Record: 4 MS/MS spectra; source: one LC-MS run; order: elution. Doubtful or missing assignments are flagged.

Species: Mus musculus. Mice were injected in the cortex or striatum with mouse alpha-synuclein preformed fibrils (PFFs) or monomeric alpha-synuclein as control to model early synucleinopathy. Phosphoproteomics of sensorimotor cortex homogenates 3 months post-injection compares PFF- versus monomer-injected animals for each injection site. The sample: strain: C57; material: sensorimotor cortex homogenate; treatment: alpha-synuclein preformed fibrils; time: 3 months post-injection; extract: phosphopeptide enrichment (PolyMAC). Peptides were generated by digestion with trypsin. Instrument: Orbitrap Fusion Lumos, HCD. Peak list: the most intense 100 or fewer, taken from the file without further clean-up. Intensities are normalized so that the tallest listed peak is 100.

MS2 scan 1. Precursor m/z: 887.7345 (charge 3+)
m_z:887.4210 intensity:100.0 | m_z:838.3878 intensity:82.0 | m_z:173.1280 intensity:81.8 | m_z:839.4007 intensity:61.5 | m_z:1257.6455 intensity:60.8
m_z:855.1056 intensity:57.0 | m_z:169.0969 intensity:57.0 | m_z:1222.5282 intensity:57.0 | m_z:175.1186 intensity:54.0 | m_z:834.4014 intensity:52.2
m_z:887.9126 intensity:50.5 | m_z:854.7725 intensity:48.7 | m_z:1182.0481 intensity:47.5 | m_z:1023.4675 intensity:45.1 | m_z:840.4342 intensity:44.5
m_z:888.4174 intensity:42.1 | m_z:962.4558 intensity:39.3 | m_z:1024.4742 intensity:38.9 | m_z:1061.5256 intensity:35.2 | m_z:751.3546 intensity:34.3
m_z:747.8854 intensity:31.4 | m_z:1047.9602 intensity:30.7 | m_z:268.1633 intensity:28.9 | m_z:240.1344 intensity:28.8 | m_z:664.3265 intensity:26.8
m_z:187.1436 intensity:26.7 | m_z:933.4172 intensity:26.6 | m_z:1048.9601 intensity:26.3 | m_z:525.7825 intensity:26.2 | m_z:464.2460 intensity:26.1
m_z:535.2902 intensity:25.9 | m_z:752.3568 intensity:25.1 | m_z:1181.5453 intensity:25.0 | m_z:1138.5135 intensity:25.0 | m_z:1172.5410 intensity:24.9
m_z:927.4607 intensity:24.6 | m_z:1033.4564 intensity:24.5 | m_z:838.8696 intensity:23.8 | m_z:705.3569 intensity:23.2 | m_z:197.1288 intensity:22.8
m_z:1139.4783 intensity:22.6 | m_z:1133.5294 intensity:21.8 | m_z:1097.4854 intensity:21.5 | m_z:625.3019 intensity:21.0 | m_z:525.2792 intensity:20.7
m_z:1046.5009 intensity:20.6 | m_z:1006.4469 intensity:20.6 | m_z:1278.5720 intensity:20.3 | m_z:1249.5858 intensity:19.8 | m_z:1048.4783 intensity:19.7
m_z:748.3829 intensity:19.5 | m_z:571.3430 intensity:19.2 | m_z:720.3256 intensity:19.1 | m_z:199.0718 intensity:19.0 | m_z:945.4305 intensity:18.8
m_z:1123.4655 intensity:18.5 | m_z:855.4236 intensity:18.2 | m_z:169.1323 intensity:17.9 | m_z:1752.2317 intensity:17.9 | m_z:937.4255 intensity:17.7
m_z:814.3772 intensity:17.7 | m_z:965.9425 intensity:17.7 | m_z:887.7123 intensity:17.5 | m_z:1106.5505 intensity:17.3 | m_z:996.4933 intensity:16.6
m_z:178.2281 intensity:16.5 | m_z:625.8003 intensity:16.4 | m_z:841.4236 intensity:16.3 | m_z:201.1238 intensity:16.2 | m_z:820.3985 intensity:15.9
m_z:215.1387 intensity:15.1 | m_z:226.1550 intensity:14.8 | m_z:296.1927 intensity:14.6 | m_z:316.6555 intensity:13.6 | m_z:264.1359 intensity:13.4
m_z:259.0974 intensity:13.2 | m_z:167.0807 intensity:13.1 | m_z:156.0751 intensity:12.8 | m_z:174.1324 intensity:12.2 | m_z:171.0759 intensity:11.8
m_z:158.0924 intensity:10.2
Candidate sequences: {"SLPAVFRPGDS(+79.97)SVEDGQSSEATTSR as its M+1 isotope": "50%", "SLPAVFRPGDSS(+79.97)VEDGQSSEATTSR as its M+1 isotope": "40%"}
Same sequence; the site is what is uncertain.
Protein: Small G protein signaling modulator 1 (Sgsm1, Q8BPQ7) | Position in protein: 744-768
Identified fragments, assuming the first:
| m/z | ion |
|---|---|
| 838.3878 | y8 |
| 173.1280 | a2 |
| 175.1186 | y1 |
| 1182.0481 | y23-H3PO4²⁺ 13C |
| 1023.4675 | y10 |
| 1024.4742 | y10 13C |
| 751.3546 | y7 |
| 1047.9602 | y20-H3PO4²⁺ |
| 268.1633 | internal PAV |
| 664.3265 | y6 |
| 464.2460 | y4 |
| 535.2902 | y5 |
| 752.3568 | y7 13C |
| 1181.5453 | y23-H3PO4²⁺ |
| 838.8696 | b16-H2O²⁺ |
| 1006.4469 | y10-NH3 |
| 1278.5720 | y24-NH3²⁺ |
| 201.1238 | b2 |
| 174.1324 | a2 13C |
| 158.0924 | y1-NH3 |

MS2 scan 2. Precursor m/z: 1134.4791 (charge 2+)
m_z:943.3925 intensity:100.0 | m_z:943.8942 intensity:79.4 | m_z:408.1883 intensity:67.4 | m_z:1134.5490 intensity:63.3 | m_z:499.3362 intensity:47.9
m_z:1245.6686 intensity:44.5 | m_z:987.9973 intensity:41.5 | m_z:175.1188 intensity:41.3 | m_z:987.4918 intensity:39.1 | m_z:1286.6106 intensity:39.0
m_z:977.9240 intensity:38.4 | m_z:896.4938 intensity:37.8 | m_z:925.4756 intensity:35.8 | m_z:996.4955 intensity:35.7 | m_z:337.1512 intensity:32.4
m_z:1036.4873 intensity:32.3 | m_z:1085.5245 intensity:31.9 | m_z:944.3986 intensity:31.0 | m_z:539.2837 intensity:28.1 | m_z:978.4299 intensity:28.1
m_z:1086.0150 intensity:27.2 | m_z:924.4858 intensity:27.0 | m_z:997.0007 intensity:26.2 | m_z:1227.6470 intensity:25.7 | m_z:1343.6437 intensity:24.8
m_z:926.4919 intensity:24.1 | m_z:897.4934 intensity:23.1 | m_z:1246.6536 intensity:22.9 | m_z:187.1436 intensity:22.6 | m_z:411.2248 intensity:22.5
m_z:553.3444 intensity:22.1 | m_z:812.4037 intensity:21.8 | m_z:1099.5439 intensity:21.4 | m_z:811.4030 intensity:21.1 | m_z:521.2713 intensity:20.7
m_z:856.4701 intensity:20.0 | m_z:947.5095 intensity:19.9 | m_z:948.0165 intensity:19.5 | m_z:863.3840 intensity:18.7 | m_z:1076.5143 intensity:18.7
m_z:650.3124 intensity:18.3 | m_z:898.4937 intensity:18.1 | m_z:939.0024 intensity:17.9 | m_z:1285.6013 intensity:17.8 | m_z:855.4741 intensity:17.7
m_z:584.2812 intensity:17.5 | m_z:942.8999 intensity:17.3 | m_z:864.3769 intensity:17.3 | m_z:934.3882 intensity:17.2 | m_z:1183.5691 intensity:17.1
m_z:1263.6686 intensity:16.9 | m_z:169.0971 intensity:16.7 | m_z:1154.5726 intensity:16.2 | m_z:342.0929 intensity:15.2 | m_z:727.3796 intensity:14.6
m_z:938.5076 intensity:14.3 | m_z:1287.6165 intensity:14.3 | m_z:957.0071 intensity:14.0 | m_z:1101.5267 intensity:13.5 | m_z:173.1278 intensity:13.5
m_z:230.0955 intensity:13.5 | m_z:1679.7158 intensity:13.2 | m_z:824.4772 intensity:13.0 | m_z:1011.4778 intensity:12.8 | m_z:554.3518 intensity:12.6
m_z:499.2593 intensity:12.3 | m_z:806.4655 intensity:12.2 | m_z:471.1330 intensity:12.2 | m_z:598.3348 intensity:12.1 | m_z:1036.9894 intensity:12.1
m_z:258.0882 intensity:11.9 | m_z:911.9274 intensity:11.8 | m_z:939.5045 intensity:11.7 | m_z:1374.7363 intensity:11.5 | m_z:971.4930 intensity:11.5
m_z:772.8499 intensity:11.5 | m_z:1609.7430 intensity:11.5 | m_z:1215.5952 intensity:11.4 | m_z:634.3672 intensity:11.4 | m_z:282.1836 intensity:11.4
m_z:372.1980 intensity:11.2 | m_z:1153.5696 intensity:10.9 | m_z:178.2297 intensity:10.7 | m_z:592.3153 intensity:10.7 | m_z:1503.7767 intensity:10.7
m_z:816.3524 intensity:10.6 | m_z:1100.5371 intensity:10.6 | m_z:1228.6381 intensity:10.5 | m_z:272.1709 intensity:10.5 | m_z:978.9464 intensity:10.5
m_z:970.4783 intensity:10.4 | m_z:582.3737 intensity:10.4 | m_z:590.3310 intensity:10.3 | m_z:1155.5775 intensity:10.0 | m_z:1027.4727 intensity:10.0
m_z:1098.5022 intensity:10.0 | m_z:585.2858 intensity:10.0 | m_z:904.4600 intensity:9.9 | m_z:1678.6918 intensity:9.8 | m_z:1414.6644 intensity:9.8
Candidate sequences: {"T(+79.97)LPSEDEEGEEDKEFYLR as its M+2 isotope": "80%", "TLPS(+79.97)EDEEGEEDKEFYLR as its M+2 isotope": "10%"}
Same sequence; the site is what is uncertain.
Protein: Nesprin-1 (Syne1, Q6ZWR6) | Position in protein: 8305-8322
Identified fragments, assuming the first:
| m/z | ion |
|---|---|
| 175.1188 | y1 |
| 1286.6106 | y10 13C |
| 977.9240 | y16-NH3²⁺ |
| 978.4299 | y16-NH3²⁺ 13C |
| 1099.5439 | y8 |
| 856.4701 | y6 13C |
| 1285.6013 | y10 |
| 855.4741 | y6 |
| 727.3796 | y5 |
| 1287.6165 | y10 13C2 |
| 598.3348 | y4 |
| 1414.6644 | y11 |

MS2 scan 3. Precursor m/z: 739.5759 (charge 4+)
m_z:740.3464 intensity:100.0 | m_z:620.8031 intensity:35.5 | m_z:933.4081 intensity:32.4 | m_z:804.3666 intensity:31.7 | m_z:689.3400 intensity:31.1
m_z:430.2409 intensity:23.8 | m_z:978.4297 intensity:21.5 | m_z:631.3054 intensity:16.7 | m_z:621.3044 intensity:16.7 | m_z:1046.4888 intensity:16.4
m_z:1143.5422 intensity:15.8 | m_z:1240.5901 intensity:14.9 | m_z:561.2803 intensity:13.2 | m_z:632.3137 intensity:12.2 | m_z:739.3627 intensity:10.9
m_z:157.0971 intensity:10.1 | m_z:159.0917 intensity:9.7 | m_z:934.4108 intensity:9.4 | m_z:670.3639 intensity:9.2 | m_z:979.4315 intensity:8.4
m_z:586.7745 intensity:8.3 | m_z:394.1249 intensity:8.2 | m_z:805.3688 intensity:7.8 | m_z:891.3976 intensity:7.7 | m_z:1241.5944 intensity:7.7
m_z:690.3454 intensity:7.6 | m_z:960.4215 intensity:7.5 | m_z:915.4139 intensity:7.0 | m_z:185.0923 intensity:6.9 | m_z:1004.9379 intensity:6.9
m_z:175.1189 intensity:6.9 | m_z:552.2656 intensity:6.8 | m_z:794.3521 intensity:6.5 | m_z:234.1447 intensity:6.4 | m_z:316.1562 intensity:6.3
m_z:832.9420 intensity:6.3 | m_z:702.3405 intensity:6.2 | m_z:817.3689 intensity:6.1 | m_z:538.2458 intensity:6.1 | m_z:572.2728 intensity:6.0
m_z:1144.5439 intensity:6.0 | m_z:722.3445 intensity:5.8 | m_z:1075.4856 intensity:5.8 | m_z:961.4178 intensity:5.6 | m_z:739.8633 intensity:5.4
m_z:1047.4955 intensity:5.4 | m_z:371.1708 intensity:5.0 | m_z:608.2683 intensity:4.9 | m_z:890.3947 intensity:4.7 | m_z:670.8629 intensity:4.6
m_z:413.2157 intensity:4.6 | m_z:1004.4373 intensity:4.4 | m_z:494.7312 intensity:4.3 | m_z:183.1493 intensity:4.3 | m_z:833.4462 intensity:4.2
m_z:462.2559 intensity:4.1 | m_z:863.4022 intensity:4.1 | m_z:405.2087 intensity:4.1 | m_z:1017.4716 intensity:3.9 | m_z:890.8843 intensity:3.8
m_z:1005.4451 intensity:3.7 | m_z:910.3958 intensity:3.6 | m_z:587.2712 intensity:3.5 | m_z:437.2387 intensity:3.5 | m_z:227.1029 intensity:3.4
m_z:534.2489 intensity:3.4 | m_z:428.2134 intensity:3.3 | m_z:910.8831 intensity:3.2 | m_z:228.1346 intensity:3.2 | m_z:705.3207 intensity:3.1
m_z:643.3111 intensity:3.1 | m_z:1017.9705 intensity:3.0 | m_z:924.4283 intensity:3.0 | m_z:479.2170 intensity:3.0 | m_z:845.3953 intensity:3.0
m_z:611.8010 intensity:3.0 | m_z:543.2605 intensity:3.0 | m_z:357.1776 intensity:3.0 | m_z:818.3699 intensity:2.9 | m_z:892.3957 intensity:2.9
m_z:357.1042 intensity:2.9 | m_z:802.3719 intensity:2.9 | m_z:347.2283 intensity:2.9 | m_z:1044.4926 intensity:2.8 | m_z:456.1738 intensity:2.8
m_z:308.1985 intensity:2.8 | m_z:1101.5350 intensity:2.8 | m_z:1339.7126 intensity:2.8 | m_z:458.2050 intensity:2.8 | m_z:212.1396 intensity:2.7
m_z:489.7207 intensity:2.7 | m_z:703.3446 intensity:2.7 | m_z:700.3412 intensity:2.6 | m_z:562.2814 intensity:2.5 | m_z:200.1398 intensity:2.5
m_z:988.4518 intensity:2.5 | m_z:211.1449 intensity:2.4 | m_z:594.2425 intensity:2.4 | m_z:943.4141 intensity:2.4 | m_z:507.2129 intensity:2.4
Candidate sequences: {"TSGDN(+0.98)DGQKKVQEEFDIDMDAPETER": "55%", "TSGDNDGQKKVQ(+0.98)EEFDIDMDAPETER": "10%", "TSGDNDGQ(+0.98)KKVQEEFDIDMDAPETER": "10%", "something unlisted": "25%"}
Same sequence; the site is what is uncertain.
Identified fragments, assuming the first:
| m/z | ion |
|---|---|
| 631.3054 | y5 |
| 632.3137 | y5 13C |
| 1004.9379 | b18²⁺ 13C |
| 175.1189 | y1 |
| 316.1562 | y5²⁺ |
| 702.3405 | y6 |
| 817.3689 | y7 |
| 890.3947 | b16²⁺ |
| 1004.4373 | b18²⁺ |
| 405.2087 | y3 |
| 1005.4451 | b18²⁺ 13C2 |
| 534.2489 | y4 |
| 818.3699 | y7 13C |
| 703.3446 | y6 13C |

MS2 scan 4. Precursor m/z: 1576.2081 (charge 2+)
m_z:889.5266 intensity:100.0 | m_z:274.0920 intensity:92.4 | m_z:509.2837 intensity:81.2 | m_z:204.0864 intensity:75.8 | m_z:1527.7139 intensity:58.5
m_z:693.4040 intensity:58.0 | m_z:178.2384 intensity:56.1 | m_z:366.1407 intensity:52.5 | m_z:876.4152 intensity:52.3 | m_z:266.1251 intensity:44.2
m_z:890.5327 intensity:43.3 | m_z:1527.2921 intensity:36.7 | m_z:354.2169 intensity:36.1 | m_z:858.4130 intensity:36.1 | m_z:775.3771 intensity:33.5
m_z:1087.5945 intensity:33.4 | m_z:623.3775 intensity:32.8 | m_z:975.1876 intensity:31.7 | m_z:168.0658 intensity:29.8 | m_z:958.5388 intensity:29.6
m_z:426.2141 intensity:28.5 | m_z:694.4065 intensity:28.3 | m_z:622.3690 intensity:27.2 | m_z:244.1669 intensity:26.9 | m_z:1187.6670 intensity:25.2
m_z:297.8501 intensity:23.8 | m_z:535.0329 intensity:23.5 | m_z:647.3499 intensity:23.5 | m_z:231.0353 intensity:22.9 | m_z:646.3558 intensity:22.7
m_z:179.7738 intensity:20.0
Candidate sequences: {"LTESMTNVLEGDSMDQDVES(+79.97)PVAIHQPK as its M+1 isotope": "90%"}
Chemical formula: C128H209N34O52PS2 | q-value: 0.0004 | Protein: G protein-activated inward rectifier potassium channel 2 (Kcnj6, P48542) | Position in protein: 6-33
Identified fragments:
| m/z | ion |
|---|---|
| 889.5266 | y8 |
| 509.2837 | y4 |
| 1527.7139 | y13 |
| 693.4040 | y6 |
| 876.4152 | b8 |
| 266.1251 | internal HQ |
| 890.5327 | y8 13C |
| 354.2169 | y3-H2O |
| 858.4130 | b8-H2O |
| 1087.5945 | y10-H3PO4 |
| 623.3775 | y5 13C |
| 958.5388 | y9-H3PO4 |
| 694.4065 | y6 13C |
| 622.3690 | y5 |
| 244.1669 | y2 |